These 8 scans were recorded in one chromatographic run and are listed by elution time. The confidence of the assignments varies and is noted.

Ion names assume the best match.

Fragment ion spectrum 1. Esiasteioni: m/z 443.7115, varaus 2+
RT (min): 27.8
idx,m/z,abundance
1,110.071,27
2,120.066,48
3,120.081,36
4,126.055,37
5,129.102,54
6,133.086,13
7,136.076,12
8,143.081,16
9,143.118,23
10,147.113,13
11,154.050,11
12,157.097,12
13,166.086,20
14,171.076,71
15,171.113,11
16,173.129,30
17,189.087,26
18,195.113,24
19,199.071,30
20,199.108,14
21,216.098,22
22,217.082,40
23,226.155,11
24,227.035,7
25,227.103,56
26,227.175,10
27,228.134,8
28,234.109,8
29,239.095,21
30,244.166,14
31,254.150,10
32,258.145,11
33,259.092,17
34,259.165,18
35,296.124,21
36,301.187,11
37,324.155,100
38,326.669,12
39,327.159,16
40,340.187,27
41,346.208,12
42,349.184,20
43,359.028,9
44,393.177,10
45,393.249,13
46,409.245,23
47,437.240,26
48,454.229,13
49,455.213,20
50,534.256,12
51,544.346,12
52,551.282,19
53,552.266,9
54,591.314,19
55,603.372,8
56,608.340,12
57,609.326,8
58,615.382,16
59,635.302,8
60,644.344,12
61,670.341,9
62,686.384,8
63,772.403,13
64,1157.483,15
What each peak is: 120.066 [y1+ +T] | 234.109 [y2+ +N] | 670.341 [y6+] | 217.082 [b2+ +ES] | 216.098 [y2-H2O+] | 199.071 [b2-H2O+] | 296.124 [b3-H2O+] | 393.177 [b4-H2O+] | 635.302 [b6-H2O+] | 189.087 [a2+]
Candidate: ESPPEINT
ID confidence: moderate
Neutral mass: 885.408 Da

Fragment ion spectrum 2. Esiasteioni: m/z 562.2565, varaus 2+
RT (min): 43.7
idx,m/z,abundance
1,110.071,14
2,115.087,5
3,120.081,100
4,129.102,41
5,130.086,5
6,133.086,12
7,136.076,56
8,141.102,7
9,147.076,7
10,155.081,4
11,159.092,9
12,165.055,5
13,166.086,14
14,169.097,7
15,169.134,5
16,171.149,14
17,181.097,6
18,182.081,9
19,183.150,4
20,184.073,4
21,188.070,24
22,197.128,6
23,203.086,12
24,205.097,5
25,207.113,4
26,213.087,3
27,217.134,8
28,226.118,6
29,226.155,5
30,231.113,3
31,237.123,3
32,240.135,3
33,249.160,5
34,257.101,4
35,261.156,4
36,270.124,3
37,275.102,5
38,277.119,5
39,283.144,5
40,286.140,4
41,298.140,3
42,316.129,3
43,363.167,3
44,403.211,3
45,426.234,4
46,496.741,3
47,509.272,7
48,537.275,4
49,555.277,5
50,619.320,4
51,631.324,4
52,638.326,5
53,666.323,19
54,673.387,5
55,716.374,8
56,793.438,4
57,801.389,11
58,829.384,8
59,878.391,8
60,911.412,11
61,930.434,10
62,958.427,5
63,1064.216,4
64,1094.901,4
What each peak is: 166.086 [y1+ +F] | 155.081 [b2+ +GP] | 537.275 [b5+ +RPE] | 666.323 [b6+ +E] | 829.384 [b7+ +Y] | 958.427 [b8+ +E] | 277.119 [y2-H2O+] | 638.326 [a6+] | 801.389 [a7+] | 930.434 [a8+] | 120.081 [Imm-F] | 136.076 [Imm-Y]
Candidate: GPRPEEYEF
ID confidence: strong
PTMs: none
Molecular formula: C51H70N12O17
Neutral mass: 1122.498 Da

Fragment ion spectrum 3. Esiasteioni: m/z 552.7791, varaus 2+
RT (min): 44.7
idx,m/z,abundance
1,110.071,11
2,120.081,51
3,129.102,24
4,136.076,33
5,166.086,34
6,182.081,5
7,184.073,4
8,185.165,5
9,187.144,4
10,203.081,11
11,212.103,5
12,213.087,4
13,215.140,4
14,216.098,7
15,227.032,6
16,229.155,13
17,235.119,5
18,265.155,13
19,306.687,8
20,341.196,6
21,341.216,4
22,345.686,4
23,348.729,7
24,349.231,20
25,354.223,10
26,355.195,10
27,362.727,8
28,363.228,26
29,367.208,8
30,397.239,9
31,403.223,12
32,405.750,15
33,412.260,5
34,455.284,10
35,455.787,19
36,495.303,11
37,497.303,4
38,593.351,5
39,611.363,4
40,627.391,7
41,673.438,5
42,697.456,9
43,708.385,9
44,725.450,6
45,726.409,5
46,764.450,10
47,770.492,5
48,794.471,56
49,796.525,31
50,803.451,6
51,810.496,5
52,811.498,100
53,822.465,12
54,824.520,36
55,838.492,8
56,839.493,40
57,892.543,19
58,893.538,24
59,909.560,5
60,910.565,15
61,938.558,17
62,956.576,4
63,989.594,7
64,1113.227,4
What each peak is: none
Candidate: no confident match
Neutral mass: 1103.544 Da

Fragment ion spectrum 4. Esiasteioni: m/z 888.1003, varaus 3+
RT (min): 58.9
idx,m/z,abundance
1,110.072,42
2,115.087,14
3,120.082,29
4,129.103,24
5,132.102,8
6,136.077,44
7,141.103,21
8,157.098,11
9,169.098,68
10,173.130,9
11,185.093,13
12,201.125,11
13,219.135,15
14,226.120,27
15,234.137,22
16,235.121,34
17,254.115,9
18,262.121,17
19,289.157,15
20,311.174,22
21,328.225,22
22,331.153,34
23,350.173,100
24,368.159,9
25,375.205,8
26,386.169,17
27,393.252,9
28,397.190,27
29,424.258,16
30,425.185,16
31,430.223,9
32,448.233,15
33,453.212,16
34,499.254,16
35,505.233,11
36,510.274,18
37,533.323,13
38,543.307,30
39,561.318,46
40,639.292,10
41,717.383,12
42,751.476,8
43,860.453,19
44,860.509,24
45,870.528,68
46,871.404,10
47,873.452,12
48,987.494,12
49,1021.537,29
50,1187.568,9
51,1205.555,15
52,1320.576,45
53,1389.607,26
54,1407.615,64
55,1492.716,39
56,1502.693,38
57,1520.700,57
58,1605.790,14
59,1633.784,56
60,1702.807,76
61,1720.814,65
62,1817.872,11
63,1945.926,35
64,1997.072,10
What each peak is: 132.102 [y1+ +L] | 219.135 [y2+ +S] | 717.383 [y7+] | 453.212 [b4+] | 639.292 [b5+ +W] | 1205.555 [b10+] | 1320.576 [b11+ +D] | 1407.615 [b12+ +S] | 1520.700 [b13+ +L] | 1633.784 [b14+ +L] | 1720.814 [b15+ +S] | 1817.872 [b16+ +P] | 1945.926 [b17+ +Q] | 201.125 [y2-H2O+] | 1389.607 [b12-H2O+] | 1502.693 [b13-H2O+] | 1702.807 [b15-H2O+] | 1605.790 [a14+] | 386.169 [PSSN internal] | 499.254 [PSSNL internal] | 110.072 [Imm-H]
Candidate: SDLHWHDRSADSLLSPQPSSNLSL
ID confidence: very strong
PTMs: none
Molecular formula: C114H176N34O40
Neutral mass: 2661.279 Da

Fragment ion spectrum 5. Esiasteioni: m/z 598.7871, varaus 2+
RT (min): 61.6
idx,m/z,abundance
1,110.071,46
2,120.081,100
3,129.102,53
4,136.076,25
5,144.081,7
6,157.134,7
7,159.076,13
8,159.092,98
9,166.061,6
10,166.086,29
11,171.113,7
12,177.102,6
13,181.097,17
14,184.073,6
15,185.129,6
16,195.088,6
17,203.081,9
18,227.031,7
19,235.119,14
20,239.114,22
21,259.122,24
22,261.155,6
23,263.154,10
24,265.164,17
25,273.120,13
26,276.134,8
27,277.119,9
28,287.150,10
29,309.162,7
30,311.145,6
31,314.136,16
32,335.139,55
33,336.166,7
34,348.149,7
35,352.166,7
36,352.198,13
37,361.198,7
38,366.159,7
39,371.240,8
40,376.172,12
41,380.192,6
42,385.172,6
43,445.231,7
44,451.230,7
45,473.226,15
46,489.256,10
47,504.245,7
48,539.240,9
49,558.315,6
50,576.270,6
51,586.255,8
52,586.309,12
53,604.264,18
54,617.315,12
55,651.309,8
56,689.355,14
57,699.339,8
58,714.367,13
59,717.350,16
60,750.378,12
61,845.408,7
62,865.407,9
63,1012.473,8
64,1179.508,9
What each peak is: 166.086 [y1+ +F] | 352.166 [y2+ +W] | 366.159 [b3+ +MPH] | 604.264 [b5+ +TH] | 717.350 [b6+ +I] | 845.408 [b7+ +Q] | 348.149 [b3-H2O+] | 586.255 [b5-H2O+] | 699.339 [b6-H2O+] | 576.270 [a5+] | 689.355 [a6+] | 336.166 [PHT internal] | 352.198 [THI internal] | 376.172 [HTH internal] | 473.226 [PHTH internal] | 489.256 [HTHI internal] | 586.309 [PHTHI internal] | 714.367 [PHTHIQ internal] | 110.071 [Imm-H] | 120.081 [Imm-F] | 159.092 [Imm-W]
Candidate: MPHTHIQWF
ID confidence: strong
PTMs: none
Molecular formula: C57H77N15O12S
Neutral mass: 1195.560 Da

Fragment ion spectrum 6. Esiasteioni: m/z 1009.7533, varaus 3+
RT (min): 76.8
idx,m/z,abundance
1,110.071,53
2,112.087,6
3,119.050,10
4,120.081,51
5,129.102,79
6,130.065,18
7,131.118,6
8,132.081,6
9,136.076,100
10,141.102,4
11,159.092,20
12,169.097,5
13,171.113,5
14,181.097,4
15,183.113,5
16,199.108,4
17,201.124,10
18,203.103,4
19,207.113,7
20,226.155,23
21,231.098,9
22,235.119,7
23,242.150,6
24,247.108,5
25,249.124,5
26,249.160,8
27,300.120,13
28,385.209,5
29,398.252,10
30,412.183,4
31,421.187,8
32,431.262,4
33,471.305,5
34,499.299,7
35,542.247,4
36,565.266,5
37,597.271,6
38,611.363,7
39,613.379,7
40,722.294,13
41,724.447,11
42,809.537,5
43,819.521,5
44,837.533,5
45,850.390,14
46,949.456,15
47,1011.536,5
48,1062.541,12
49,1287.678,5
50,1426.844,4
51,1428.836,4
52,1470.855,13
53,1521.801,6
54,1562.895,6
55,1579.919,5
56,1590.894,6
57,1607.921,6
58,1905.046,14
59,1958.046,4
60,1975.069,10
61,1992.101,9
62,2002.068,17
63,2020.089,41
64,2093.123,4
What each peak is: none
Candidate: unknown
Neutral mass: 3026.238 Da

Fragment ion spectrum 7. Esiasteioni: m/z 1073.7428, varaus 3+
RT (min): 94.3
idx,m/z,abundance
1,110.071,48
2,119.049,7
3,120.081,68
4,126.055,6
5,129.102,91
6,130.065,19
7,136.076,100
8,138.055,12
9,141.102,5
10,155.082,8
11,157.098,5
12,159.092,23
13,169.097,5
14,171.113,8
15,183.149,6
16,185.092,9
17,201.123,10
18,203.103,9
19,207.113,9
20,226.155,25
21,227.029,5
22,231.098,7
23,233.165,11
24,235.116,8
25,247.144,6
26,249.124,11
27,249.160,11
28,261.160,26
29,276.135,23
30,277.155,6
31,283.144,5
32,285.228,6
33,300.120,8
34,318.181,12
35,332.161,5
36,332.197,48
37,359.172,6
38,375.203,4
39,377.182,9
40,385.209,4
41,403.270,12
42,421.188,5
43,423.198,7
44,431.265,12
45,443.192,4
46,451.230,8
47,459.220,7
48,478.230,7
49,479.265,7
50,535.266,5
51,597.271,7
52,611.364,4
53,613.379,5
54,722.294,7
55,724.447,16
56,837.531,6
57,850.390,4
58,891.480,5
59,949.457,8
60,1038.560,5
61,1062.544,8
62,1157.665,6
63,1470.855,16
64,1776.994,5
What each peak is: none
Candidate: no peptide assigned
Neutral mass: 3218.207 Da

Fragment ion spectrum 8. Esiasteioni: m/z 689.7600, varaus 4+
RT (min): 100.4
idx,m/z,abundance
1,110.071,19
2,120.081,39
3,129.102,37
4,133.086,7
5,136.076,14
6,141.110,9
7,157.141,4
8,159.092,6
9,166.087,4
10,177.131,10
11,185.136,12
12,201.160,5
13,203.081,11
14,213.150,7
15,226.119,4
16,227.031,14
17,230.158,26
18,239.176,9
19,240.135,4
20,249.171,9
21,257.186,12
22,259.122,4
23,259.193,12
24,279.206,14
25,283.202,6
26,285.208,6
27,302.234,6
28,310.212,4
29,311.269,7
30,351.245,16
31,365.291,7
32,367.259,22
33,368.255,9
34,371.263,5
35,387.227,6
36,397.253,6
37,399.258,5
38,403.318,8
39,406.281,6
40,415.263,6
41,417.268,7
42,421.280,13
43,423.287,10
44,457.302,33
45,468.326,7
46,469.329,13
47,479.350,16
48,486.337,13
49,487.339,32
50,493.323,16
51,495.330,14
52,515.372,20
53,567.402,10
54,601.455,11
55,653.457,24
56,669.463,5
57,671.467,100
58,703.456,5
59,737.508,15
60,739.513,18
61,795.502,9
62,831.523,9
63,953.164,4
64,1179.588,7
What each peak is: none
Candidate: unidentified
Neutral mass: 2755.011 Da

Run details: The analysed material came from Homo sapiens. Conditions of this sample: material: lung tumor tissue; clinical group: non-small cell lung carcinoma; extract: MHC class I immunoprecipitation (W6/32), eluted peptides. Protease treatment was omitted before the peptides were measured. The measurements were made on orbitrap.